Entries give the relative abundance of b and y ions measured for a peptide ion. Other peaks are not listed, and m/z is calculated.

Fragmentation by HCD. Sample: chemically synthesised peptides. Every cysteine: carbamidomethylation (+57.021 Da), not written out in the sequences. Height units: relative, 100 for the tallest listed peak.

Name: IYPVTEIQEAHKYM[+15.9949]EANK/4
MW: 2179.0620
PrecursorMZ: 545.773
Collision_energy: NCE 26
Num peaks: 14
277.155 14 b2
518.748 2 y8^2+
554.266 3 y9^2+
569.938 6 y14^3+
602.961 2 y15^3+
618.788 3 y10^2+
635.312 100 y16^3+
682.817 3 y11^2+
689.667 6 y17^3+
739.359 5 y12^2+
771.334 1 y6
803.880 4 y13^2+
854.404 35 y14^2+
903.938 5 y15^2+

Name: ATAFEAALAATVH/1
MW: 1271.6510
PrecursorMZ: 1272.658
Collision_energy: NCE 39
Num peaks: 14
156.077 100 y1
173.092 11 b2
244.129 19 b3
255.145 25 y2
356.193 10 y3
391.198 10 b4
427.230 13 y4
498.267 5 y5
520.240 13 b5
591.277 22 b6
611.351 3 y6
662.314 15 b7
775.398 6 b8
846.436 3 b9

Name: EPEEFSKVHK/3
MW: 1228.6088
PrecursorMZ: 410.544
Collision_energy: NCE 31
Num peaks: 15
147.113 86 y1
227.103 16 b2
256.171 9 y4^2+
284.172 100 y2
299.687 40 y5^2+
356.145 7 b3
373.221 86 y6^2+
383.240 70 y3
437.743 23 y7^2+
502.264 40 y8^2+
511.335 35 y4
550.790 21 y9^2+
598.367 98 y5
745.436 56 y6
874.478 7 y7

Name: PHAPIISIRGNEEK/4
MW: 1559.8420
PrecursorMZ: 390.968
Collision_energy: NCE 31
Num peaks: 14
147.113 28 y1
202.108 3 b4^2+
235.119 98 b2
276.155 16 y2
306.156 48 b3
403.209 12 b4
419.238 4 y11^3+
423.227 10 y7^2+
466.743 100 y8^2+
516.293 55 b5
523.285 42 y9^2+
576.262 3 y5
732.363 3 y6
932.480 9 y8

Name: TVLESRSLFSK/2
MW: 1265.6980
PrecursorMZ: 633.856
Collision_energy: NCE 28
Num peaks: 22
147.113 17 y1
201.123 48 b2
234.145 36 y2
314.207 9 b3
381.213 15 y3
412.735 4 y7^2+
443.250 4 b4
477.256 3 y8^2+
494.297 2 y4
533.798 66 y9^2+
581.329 4 y5
583.332 16 y10^2+
686.383 5 b6
737.430 4 y6
773.415 5 b7
824.462 27 y7
886.499 23 b8
953.505 40 y8
1033.568 44 b9
1066.589 100 y9
1120.600 25 b10
1165.658 2 y10

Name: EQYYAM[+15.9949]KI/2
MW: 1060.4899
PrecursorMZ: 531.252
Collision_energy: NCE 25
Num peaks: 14
132.102 6 y1
258.108 36 b2
260.197 30 y2
321.170 5 y5^2+
402.702 25 y6^2+
407.232 27 y3
421.172 6 b3
466.731 3 y7^2+
478.269 94 y4
641.333 81 y5
655.272 2 b5
802.308 2 b6
804.396 100 y6
930.403 2 b7

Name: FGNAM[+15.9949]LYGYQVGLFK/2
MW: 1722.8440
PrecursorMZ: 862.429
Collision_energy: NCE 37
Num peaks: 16
147.113 42 y1
205.097 40 b2
294.181 82 y2
319.140 76 b3
390.177 27 b4
407.265 21 y3
464.287 100 y4
537.213 11 b5
563.355 62 y5
650.297 6 b6
691.414 16 y6
854.477 15 y7
911.499 53 y8
1074.562 48 y9
1187.646 26 y10
1334.681 4 y11

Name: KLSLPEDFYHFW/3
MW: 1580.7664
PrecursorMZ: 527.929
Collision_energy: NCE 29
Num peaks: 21
205.097 6 y1
242.186 4 b2
270.181 6 b5^2+
329.218 5 b3
334.703 3 b6^2+
352.166 9 y2
392.216 2 b7^2+
400.182 14 y5^2+
442.302 100 b4
457.695 2 y6^2+
489.224 17 y3
539.355 11 b5
570.743 14 y8^2+
615.811 3 b10^2+
652.288 28 y4
668.398 12 b6
783.425 25 b7
799.356 15 y5
914.383 22 y6
930.493 2 b8
1043.426 5 y7

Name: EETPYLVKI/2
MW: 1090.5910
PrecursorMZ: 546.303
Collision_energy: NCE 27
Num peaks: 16
132.102 14 y1
259.092 34 b2
260.197 82 y2
318.210 1 y5^2+
359.265 28 y3
360.140 7 b3
366.736 100 y6^2+
417.260 25 y7^2+
472.349 26 y4
635.413 19 y5
732.465 95 y6
733.340 3 b6
832.409 6 b7
833.513 38 y7
960.504 4 b8
962.556 2 y8

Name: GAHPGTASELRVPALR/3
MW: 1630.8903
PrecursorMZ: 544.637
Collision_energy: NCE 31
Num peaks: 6
175.119 4 y1
266.125 17 b3
412.777 7 y7^2+
606.857 2 y11^2+
635.367 8 y12^2+
683.894 100 y13^2+

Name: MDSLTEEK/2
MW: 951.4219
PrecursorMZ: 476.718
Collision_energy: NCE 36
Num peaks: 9
147.113 59 y1
247.075 74 b2
276.155 80 y2
334.107 23 b3
405.198 40 y3
506.246 100 y4
619.330 22 y5
706.362 60 y6
821.389 55 y7

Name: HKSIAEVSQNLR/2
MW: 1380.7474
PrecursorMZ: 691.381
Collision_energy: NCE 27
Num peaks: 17
175.119 3 y1
266.161 54 b2
288.203 2 y2
353.193 7 b3
402.246 3 y3
466.277 6 b4
537.314 6 b5
617.337 8 y5
622.852 31 y11^2+
666.357 6 b6
716.405 7 y6
765.425 4 b7
845.448 9 y7
916.485 20 y8
1029.569 13 y9
1116.601 100 y10
1244.696 6 y11

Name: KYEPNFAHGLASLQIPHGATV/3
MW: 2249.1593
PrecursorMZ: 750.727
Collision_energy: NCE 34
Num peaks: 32
110.071 64 imm(H)
118.086 5 y1
211.108 1 b3^2+
219.134 8 y2
292.166 6 b2
421.208 18 b3
484.251 19 y5
494.238 46 b8^2+
522.749 55 b9^2+
579.291 13 b10^2+
581.304 100 y6
614.809 15 b11^2+
632.304 6 b5
658.325 10 b12^2+
694.388 12 y7
700.886 10 y14^2+
714.867 7 b13^2+
736.404 2 y15^2+
778.896 13 b14^2+
822.447 7 y8
835.438 7 b15^2+
850.409 23 b7
915.487 8 y18^2+
935.531 3 y9
987.468 5 b8
1022.563 9 y10
1044.490 3 b9
1061.539 2 y20^2+
1093.600 8 y11
1206.684 2 y12
1263.706 7 y13
1400.765 2 y14

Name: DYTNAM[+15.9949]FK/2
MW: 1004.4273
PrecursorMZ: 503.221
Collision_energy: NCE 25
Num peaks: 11
147.113 4 y1
279.098 30 b2
294.181 7 y2
364.176 7 y6^2+
380.145 6 b3
441.217 7 y3
445.707 4 y7^2+
512.254 16 y4
565.225 2 b5
626.297 35 y5
727.344 100 y6